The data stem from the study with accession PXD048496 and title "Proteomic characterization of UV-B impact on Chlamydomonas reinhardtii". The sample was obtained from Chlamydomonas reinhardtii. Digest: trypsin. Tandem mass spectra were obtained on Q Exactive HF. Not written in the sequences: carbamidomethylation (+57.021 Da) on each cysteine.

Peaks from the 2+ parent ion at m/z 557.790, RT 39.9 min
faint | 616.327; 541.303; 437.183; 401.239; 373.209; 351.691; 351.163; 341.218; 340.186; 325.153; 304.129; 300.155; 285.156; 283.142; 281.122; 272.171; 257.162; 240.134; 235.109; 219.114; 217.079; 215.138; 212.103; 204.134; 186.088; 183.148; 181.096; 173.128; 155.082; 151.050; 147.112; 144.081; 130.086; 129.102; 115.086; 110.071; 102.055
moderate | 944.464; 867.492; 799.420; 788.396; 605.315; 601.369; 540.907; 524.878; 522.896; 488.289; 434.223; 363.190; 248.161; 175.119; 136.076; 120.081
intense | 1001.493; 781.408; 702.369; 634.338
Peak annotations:
120.081 imm. F
129.102 y(1)-H2O
130.086 y(1)-NH3
136.076 imm. Y
147.112 y(1)
235.109 internal-FS
248.161 y(2)
300.155 internal-IAD
363.190 y(3)
434.223 y(4)
616.327 y(6)-H2O
634.338 y(6)
781.408 y(7)
944.464 y(8)
1001.493 y(9)
Candidate peptides:
1. IGYFSIADTK (firm)
Theoretical neutral mass: 1113.5706 Da | Share of listed intensity explained: 47% | Backbone bonds with an ion: 8 of 9 | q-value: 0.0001 | Protein's organism: Chlamydomonas reinhardtii | Order not fixed by the main ion series: S5-I6